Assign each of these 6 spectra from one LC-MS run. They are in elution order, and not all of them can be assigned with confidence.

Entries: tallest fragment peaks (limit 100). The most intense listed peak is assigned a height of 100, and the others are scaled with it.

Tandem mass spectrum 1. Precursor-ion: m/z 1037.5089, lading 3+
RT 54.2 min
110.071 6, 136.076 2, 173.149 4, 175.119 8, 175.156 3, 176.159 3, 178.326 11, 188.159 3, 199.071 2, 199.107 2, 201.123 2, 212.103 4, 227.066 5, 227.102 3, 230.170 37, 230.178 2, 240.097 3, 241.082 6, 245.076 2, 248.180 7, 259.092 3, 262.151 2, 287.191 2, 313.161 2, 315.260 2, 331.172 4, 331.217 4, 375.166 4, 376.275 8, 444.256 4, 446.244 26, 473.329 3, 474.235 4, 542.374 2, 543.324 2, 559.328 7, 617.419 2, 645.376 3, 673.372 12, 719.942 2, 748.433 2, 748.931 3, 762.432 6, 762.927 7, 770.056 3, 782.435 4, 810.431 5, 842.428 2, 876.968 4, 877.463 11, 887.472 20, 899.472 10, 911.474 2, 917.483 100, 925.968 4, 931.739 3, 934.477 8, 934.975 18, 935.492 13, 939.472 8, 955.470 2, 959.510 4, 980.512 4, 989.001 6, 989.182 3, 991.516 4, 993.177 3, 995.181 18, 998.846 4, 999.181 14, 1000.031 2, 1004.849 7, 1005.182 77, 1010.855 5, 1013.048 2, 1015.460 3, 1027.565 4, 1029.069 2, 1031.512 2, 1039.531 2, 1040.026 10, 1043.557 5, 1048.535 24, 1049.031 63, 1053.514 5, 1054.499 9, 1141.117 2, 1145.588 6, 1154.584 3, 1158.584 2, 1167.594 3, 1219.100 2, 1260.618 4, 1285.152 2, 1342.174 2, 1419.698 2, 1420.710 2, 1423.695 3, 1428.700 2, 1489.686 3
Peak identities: 175.119 [y1 +R]; 262.151 [y2 +S]; 1015.460 [y8]; 331.217 [b1 +[+229.1629]-T]; 446.244 [b2 +D]; 559.328 [b3 +L]; 673.372 [b4 +N]; 810.431 [b5 +H]; 939.472 [b6 +E]; 1053.514 [b7 +N]; 762.432 [b9²⁺ +LK[+229.1629]]; 876.968 [b12²⁺ +GGD]; 934.477 [b13²⁺ +D]; 1048.535 [b15²⁺ +LD]; 1285.152 [b19²⁺]; 331.172 [y3-H3PO4]; 444.256 [y4-H3PO4]; 543.324 [y5-H3PO4]; 917.483 [y8-H3PO4]; 1145.588 [y10-H3PO4]; 1260.618 [y11-H3PO4]; 1489.686 [y14-H3PO4]; 980.512 [y16-H3PO4²⁺]; 782.435 [b10-NH3²⁺]; 925.968 [b13-NH3²⁺]; 1039.531 [b15-H2O²⁺]; 1040.026 [b15-NH3²⁺]; 645.376 [a4]; 911.474 [a6]; 1004.849 [precursor-H3PO4³⁺]; 1031.512 [precursor-H2O³⁺]; 375.166 [int(PNY)]; 474.235 [int(PNYV)]; 110.071 [imm H]; 136.076 [imm Y]; 230.170 [cleaved tag]; 762.927 [b9²⁺ isotope]
Proposed peptide: [+229.1629]-TDLNHENLK[+229.1629]GGDDLDPNYVLS[+79.9663]SR (very likely); or [+229.1629]-TDLNHENLK[+229.1629]GGDDLDPNYVLSS[+79.9663]R (long shot)
PTMs: a TMT 6/10/11-plex tag on the N-terminus, a TMT 6/10/11-plex tag on K9 and phosphorylation on S21; Formula: C124[13C]8H211N34[15N]2O48P; Observed mass: 3109.505 Da

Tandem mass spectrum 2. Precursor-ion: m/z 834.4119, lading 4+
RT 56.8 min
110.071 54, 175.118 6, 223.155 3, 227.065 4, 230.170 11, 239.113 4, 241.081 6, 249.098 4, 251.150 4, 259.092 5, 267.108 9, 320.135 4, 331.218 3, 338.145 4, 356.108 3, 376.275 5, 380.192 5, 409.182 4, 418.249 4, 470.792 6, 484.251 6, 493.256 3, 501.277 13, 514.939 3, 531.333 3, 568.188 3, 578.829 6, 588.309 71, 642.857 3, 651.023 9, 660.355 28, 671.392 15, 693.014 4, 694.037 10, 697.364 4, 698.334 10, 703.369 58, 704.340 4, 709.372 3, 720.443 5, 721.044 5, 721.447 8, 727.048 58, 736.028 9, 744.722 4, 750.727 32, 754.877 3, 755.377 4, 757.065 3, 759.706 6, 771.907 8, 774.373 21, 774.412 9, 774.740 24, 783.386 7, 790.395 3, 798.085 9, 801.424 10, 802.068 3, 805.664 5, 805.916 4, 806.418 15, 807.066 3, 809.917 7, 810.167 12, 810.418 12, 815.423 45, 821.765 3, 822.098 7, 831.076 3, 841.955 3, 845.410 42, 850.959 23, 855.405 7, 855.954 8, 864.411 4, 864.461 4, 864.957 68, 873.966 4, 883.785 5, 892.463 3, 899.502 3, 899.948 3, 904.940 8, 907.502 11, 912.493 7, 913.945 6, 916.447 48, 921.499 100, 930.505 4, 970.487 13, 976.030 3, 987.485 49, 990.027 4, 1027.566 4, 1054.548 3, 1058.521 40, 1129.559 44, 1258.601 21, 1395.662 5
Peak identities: 175.118 [y1 +R]; 501.277 [y5]; 588.309 [y6 +S]; 774.373 [y8 +AD]; 845.410 [y9 +A]; 916.447 [y10 +A]; 987.485 [y11 +A]; 1058.521 [y12 +A]; 1129.559 [y13 +A]; 1258.601 [y14 +E]; 1395.662 [y15 +H]; 698.334 [y15²⁺]; 754.877 [y16²⁺ +L]; 331.218 [b1 +[+229.1629]-T]; 418.249 [b2 +S]; 531.333 [b3 +L]; 864.411 [b14²⁺]; 913.945 [b15²⁺ +V]; 970.487 [b16²⁺ +L]; 693.014 [b17³⁺ +H]; 736.028 [b18³⁺ +E]; 759.706 [b19³⁺ +A]; 783.386 [b20³⁺ +A]; 807.066 [b21³⁺ +A]; 484.251 [y5-NH3]; 671.392 [b5-H3PO4]; 470.792 [b7-H3PO4²⁺]; 578.829 [b9-H3PO4²⁺]; 642.857 [b10-H3PO4²⁺]; 771.907 [b13-H3PO4²⁺]; 815.423 [b14-H3PO4²⁺]; 855.405 [b14-H2O²⁺]; 864.957 [b15-H3PO4²⁺]; 904.940 [b15-H2O²⁺]; 921.499 [b16-H3PO4²⁺]; 990.027 [b17-H3PO4²⁺]; 1054.548 [b18-H3PO4²⁺]; 809.917 [precursor-H3PO4⁴⁺]; 223.155 [int(LH-CO)]; 239.113 [int(HE-CO)]; 249.098 [int(HE-H2O)]; 251.150 [int(LH)]; 267.108 [int(HE)]; 320.135 [int(HEA-H2O)]; 338.145 [int(HEA)]; 380.192 [int(LHE)]; 409.182 [int(HEAA)]; 110.071 [imm H]; 230.170 [cleaved tag]; 755.377 [y16²⁺ isotope]; 810.167 [precursor-H3PO4⁴⁺ isotope]; 810.418 [precursor-H3PO4⁴⁺ 2nd isotope]
Proposed peptide: [+229.1629]-TSLAS[+79.9663]LRSEQSNGSVLHEAAAAAADSPAGTR (very likely)
PTMs: a TMT 6/10/11-plex tag on the N-terminus and phosphorylation on S5; Formula: C131[13C]4H226N42[15N]O53P; Observed mass: 3333.618 Da

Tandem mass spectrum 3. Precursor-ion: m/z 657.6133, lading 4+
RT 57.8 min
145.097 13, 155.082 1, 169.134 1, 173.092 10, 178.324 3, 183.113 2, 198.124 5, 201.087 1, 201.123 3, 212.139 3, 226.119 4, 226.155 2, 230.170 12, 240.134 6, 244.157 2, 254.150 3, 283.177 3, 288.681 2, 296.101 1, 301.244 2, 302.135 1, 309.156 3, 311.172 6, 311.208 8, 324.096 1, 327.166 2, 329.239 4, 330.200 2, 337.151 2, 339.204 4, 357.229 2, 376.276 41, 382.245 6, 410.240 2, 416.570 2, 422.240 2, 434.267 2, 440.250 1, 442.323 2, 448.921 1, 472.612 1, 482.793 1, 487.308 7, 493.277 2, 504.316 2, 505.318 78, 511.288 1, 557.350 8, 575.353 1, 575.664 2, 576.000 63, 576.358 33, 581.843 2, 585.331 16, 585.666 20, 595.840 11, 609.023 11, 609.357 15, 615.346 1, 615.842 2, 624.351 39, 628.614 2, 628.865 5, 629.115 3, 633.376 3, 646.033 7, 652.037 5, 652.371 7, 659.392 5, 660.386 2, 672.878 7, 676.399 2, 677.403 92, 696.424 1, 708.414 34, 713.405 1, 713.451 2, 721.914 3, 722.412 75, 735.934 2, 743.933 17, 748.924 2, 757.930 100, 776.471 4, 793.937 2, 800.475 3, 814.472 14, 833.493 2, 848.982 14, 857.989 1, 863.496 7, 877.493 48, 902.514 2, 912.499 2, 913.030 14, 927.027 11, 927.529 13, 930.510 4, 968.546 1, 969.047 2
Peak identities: 376.276 [y1 +K[+229.1629]]; 505.318 [y2 +E]; 576.358 [y3 +A]; 288.681 [y3²⁺]; 677.403 [y4 +T]; 339.204 [y4²⁺]; 776.471 [y5 +V]; 833.493 [y6 +G]; 329.239 [b1 +[+229.1629]-V]; 442.323 [b2 +L]; 557.350 [b3 +D]; 713.451 [b4 +R]; 357.229 [b4²⁺]; 434.267 [b6²⁺ +PG]; 482.793 [b7²⁺ +P]; 595.840 [b9²⁺ +PE]; 624.351 [b10²⁺ +G]; 672.878 [b11²⁺ +P]; 722.412 [b12²⁺ +V]; 757.930 [b13²⁺ +A]; 814.472 [b14²⁺ +I]; 487.308 [y2-H2O]; 244.157 [y2-H2O²⁺]; 659.392 [y4-H2O]; 330.200 [y4-H2O²⁺]; 902.514 [y7-H3PO4]; 696.424 [b4-NH3]; 615.346 [b10-H2O²⁺]; 615.842 [b10-NH3²⁺]; 713.405 [b12-H2O²⁺]; 748.924 [b13-H2O²⁺]; 848.982 [b15-H3PO4²⁺]; 877.493 [b16-H3PO4²⁺]; 927.027 [b17-H3PO4²⁺]; 301.244 [a1]; 145.097 [int(TA-CO)]; 155.082 [int(PG)]; 173.092 [int(TA)]; 183.113 [int(VT-H2O)]; 201.087 [int(AE)]; 201.123 [int(VT)]; 254.150 [int(GPV)]; 302.135 [int(TAE)]; 324.096 [int(S[+79.9663]GV)]; 230.170 [cleaved tag]; 927.529 [b17-H3PO4²⁺ isotope]
Proposed peptide: [+229.1629]-VLDRPGPPEGPVAIS[+79.9663]GVTAEK[+229.1629] (near certain)
PTMs: a TMT 6/10/11-plex tag on the N-terminus, phosphorylation on S15 and a TMT 6/10/11-plex tag on K21; Formula: C108[13C]8H194N27[15N]2O37P; Observed mass: 2626.424 Da

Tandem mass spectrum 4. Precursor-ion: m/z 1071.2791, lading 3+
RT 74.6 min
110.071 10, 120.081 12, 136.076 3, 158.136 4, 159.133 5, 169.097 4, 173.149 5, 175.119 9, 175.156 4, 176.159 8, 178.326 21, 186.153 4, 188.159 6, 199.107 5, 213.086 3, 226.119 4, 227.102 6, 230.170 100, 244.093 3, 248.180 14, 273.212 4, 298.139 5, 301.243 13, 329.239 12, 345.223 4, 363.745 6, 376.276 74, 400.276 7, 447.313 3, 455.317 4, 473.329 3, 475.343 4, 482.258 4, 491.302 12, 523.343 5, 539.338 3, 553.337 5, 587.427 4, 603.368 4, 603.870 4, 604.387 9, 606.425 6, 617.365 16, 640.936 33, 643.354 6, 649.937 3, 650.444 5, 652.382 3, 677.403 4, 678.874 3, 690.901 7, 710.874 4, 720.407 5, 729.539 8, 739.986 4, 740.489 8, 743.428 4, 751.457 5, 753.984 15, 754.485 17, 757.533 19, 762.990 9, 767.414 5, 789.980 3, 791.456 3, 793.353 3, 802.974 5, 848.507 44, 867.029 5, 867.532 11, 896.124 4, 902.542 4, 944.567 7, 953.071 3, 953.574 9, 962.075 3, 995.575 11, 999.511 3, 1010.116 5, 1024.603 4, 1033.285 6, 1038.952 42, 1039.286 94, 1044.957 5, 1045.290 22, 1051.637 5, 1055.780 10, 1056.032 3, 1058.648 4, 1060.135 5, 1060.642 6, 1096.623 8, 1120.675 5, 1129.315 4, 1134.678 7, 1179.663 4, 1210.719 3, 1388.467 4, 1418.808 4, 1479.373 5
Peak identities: 376.276 [y1 +K[+229.1629]]; 491.302 [y2 +D]; 604.387 [y3 +L]; 751.457 [y4 +F]; 848.507 [y5 +P]; 995.575 [y6 +F]; 1096.623 [y7 +T]; 329.239 [b1 +[+229.1629]-V]; 400.276 [b2 +A]; 757.533 [b3 +K[+229.1629]]; 606.425 [b5²⁺ +PK[+229.1629]]; 802.974 [b8²⁺ +S[+79.9663]PE]; 640.936 [b6-H3PO4²⁺]; 753.984 [b8-H3PO4²⁺]; 867.029 [b10-H3PO4²⁺]; 902.542 [b11-H3PO4²⁺]; 953.071 [b12-H3PO4²⁺]; 1060.135 [b14-H3PO4²⁺]; 301.243 [a1]; 729.539 [a3]; 298.139 [int(PEA)]; 120.081 [imm F]; 230.170 [cleaved tag]; 754.485 [b8-H3PO4²⁺ isotope]; 1060.642 [b14-H3PO4²⁺ isotope]
Proposed peptide: [+229.1629]-VAK[+229.1629]PK[+229.1629]S[+79.9663]PEPEATLTFPFLDK[+229.1629] (near certain)
PTMs: a TMT 6/10/11-plex tag on the N-terminus, a TMT 6/10/11-plex tag on K3, a TMT 6/10/11-plex tag on K5, phosphorylation on S6 and a TMT 6/10/11-plex tag on K20; Formula: C136[13C]16H244N27[15N]4O41P; Observed mass: 3210.815 Da

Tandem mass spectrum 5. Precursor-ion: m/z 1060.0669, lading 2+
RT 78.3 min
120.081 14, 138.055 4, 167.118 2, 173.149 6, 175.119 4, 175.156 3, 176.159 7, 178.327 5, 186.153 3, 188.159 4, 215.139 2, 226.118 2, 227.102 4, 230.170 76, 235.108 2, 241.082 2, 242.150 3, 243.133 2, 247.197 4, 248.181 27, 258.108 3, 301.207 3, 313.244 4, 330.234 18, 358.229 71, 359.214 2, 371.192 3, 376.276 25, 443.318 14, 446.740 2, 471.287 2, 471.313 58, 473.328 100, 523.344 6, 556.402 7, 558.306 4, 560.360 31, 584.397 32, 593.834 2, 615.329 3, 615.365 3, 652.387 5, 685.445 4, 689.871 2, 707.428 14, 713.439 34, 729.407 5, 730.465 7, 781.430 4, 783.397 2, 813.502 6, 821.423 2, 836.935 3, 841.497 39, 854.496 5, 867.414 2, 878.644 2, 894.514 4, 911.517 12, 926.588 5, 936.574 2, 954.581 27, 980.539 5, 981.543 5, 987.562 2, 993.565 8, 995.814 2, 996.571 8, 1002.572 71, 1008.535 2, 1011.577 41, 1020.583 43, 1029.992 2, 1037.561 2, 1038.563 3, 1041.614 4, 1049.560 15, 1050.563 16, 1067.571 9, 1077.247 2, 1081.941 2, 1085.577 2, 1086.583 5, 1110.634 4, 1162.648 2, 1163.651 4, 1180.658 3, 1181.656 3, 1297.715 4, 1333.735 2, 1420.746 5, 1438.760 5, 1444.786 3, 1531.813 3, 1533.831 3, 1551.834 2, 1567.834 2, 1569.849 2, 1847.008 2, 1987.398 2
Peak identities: 376.276 [y1 +K[+229.1629]]; 473.328 [y2 +P]; 560.360 [y3 +S]; 707.428 [y4 +F]; 854.496 [y5 +F]; 911.517 [y6 +G]; 358.229 [b1 +[+229.1629]-Q]; 471.313 [b2 +I]; 584.397 [b3 +I]; 713.439 [b4 +E]; 841.497 [b5 +Q]; 954.581 [b6 +L]; 1041.614 [b7 +S]; 980.539 [y7-H3PO4]; 1067.571 [y8-H3PO4]; 1180.658 [y9-H3PO4]; 936.574 [b6-H2O]; 1110.634 [b8-H3PO4]; 330.234 [a1]; 443.318 [a2]; 556.402 [a3]; 685.445 [a4]; 813.502 [a5]; 926.588 [a6]; 215.139 [int(IE-CO)]; 235.108 [int(FS)]; 242.150 [int(QL)]; 243.133 [int(IE)]; 258.108 [int(EQ)]; 371.192 [int(IEQ)]; 120.081 [imm F]; 230.170 [cleaved tag]; 981.543 [y7-H3PO4 isotope]; 1181.656 [y9-H3PO4 isotope]
Proposed peptide: [+229.1629]-QIIEQLSS[+79.9663]GFFSPK[+229.1629] (near certain)
PTMs: a TMT 6/10/11-plex tag on the N-terminus, phosphorylation on S8 and a TMT 6/10/11-plex tag on K14; Formula: C89[13C]8H154N19[15N]2O29P; Observed mass: 2118.119 Da

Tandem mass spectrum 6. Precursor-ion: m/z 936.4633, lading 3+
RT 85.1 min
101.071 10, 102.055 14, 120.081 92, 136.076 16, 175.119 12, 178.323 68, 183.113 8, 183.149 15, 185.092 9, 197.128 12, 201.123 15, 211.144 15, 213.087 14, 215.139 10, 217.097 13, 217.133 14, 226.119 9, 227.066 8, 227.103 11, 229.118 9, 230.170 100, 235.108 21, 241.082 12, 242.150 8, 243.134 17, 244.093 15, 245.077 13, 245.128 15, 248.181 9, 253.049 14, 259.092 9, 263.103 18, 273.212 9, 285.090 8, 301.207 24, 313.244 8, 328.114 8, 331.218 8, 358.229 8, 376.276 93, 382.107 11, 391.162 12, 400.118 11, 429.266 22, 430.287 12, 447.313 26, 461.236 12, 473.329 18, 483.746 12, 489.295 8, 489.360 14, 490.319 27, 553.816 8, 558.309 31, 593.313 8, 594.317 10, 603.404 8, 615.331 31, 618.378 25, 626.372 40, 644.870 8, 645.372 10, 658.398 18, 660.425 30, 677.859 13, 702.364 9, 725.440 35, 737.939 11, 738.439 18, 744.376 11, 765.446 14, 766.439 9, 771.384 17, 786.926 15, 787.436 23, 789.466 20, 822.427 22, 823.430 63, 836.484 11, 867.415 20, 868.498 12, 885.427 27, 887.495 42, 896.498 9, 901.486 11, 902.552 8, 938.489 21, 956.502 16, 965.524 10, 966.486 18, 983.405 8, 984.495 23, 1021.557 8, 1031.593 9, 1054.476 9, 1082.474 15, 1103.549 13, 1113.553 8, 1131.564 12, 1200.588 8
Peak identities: 376.276 [y1 +K[+229.1629]]; 490.319 [y2 +N]; 603.404 [y3 +L]; 660.425 [y4 +G]; 789.466 [y5 +E]; 902.552 [y6 +I]; 1031.593 [y7 +E]; 430.287 [b2 +[+229.1629]-LS]; 658.398 [b4 +LD]; 787.436 [b5 +E]; 901.486 [b7 +GG]; 1103.549 [b9 +SD]; 102.055 [imm E]; 136.076 [imm Y]; 230.170 [cleaved tag]
Proposed peptide: [+229.1629]-LSLDEGGSDTESLY[+79.9663]EIEGLNK[+229.1629] (likely); or [+229.1629]-LSLDEGGSDTES[+79.9663]LYEIEGLNK[+229.1629] (long shot); or [+229.1629]-LSLDEGGSDT[+79.9663]ESLYEIEGLNK[+229.1629] (long shot)
Observed mass: 2806.368 Da

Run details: The sample was taken from Mus musculus. The study asks how the natural compound Corylin delays aging in mice, using proteome, phosphoproteome and lysine acetylome profiling of quadriceps, kidney and liver from male and female mice. Young, aged, and aged Corylin-treated mice are compared, with samples multiplexed by TMT 10-plex labeling alongside a pooled reference channel. These runs are the phosphoproteome part. Sample conditions: strain: C57BL/6J; material: quadriceps muscle; extract: TiO2 phosphopeptide enrichment (acetyl-lysine flow-through); sex: male; mixed groups: young, aged, aged + Corylin, pooled reference. Proteolysis was carried out with trypsin. Measured on Orbitrap Fusion Lumos.